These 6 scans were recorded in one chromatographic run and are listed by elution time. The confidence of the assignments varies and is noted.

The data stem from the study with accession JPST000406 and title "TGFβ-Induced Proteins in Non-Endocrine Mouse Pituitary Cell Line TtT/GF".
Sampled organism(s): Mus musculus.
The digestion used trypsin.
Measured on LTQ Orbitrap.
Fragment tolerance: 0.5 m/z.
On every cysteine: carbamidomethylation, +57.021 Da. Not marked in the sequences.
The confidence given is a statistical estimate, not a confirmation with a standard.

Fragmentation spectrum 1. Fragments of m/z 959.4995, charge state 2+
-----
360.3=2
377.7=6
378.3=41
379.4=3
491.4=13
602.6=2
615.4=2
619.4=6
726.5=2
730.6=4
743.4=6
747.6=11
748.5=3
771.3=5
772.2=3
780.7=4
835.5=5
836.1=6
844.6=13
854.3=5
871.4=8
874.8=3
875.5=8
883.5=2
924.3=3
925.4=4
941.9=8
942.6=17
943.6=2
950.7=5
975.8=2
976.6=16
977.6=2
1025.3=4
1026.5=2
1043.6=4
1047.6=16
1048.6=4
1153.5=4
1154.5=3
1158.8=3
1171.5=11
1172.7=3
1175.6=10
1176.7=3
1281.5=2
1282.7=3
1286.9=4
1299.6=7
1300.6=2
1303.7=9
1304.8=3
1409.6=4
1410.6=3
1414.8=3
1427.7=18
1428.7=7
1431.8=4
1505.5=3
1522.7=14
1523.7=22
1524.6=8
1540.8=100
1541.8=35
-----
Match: VMQQQQQATQQQLPQK(+6), secure
Matched peaks: y3-H2O 360.3, y3 378.3, y3 M+1 379.4, y4 491.4, b5 615.4, y5 619.4, b6-NH3 726.5, b6 743.4, y6 747.6, y6 M+1 748.5, y13 2+ 780.7, y14 2+ 844.6, b7-NH3 854.3, b7 871.4, y7 875.5, b8-H2O 924.3, b8-NH3 925.4, b8 942.6, b8 M+1 943.6, precursor-H2O 2+ 950.7, y8 976.6, y8 M+1 977.6, b9 1043.6, y9 1047.6, y9 M+1 1048.6, b10-H2O 1153.5, y10-NH3 1158.8, b10 1171.5, b10 M+1 1172.7, y10 1175.6, y10 M+1 1176.7, b11-H2O 1281.5, b11-NH3 1282.7, y11-NH3 1286.9, b11 1299.6, b11 M+1 1300.6, y11 1303.7, y11 M+1 1304.8, b12-H2O 1409.6, y12-NH3 1414.8, b12 1427.7, b12 M+1 1428.7, y12 1431.8, b13-H2O 1522.7, b13-NH3 1523.7, b13-NH3 M+1 1524.6, b13 1540.8, b13 M+1 1541.8

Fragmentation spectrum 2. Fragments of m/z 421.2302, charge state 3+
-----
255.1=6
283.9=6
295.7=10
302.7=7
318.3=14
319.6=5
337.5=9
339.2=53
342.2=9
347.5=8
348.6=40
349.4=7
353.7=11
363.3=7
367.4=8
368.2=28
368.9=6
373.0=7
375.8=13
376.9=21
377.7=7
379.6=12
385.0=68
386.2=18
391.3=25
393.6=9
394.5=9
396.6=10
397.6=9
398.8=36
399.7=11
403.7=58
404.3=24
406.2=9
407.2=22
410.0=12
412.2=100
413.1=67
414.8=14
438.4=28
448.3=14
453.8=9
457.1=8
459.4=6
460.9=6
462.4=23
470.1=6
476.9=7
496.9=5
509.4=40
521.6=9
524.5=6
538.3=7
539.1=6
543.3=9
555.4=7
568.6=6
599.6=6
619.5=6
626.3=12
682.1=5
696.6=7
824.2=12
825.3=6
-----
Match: no reliable match

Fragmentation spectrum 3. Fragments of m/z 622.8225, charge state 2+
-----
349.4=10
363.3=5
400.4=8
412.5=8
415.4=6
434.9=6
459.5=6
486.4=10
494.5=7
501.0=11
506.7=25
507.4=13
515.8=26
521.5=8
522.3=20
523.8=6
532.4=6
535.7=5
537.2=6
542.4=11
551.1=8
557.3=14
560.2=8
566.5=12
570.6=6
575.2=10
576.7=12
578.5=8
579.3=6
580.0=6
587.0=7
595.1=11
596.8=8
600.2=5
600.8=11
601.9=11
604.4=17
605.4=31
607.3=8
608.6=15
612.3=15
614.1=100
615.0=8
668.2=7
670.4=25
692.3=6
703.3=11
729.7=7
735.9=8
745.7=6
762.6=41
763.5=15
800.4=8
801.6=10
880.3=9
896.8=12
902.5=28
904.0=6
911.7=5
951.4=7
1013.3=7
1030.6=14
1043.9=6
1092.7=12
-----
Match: TLQTMQNFQK(+6), secure
Matched peaks: y8 2+ 515.8, y4 542.4, b5-H2O 557.3, b5 575.2, precursor-H2O 2+ 614.1, y5 670.4, b6 703.3, b7-NH3 800.4, y6 801.6, y7 902.5, y8 1030.6, b9 1092.7

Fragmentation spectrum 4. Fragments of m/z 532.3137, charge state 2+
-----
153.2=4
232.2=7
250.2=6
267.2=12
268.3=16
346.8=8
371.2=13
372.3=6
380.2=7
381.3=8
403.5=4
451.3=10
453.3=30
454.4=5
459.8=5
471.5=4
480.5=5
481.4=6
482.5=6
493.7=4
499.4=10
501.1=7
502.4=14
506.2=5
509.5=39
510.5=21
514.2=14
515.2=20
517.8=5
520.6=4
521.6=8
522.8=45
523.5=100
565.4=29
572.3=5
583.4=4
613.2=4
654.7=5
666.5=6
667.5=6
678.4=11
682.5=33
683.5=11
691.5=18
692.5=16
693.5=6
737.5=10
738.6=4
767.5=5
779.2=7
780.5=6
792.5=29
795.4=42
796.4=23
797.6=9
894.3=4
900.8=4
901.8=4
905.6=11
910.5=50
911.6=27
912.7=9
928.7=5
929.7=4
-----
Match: SR(+6)R(+6)SSPMPK(+6), favoured
Matched peaks: y1 153.2, y3 381.3, b4-H2O 481.4, b4 499.4, precursor-H2O 2+ 523.5, y5 565.4, b6-NH3 666.5

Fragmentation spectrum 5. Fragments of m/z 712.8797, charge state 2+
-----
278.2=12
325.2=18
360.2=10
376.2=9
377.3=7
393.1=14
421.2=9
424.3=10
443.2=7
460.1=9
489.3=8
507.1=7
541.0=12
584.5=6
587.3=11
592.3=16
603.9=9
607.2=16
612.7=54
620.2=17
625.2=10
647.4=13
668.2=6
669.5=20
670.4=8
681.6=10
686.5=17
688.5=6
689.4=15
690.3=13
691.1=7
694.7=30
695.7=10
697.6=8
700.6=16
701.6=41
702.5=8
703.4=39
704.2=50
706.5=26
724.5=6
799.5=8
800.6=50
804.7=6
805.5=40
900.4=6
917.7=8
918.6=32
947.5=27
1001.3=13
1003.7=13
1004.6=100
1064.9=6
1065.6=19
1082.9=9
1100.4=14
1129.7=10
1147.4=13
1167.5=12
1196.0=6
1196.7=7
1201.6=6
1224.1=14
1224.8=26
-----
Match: MPMFIVNTNVPR(+6), secure
Matched peaks: y2 278.2, b3 or y3-NH3 360.2, b4 507.1, y5 592.3, b5 620.2, y11 2+ 647.4, y6-H2O 688.5, y6-NH3 689.4, precursor-H2O 2+ 704.2, y6 706.5, y7 805.5, y8 918.6, y9 1065.6, y10 1196.7

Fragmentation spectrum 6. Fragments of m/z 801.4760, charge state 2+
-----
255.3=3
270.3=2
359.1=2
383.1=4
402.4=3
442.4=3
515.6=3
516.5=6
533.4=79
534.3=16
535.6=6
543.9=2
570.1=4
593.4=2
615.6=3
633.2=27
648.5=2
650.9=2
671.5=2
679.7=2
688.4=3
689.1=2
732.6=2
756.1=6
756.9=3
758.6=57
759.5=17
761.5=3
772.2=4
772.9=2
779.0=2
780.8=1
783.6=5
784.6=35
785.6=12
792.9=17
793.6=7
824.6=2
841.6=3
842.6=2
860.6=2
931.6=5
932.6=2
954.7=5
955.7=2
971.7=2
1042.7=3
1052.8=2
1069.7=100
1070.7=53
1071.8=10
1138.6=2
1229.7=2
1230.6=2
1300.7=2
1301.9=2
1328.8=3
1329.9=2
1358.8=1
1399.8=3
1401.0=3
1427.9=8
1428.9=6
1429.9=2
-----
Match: unassigned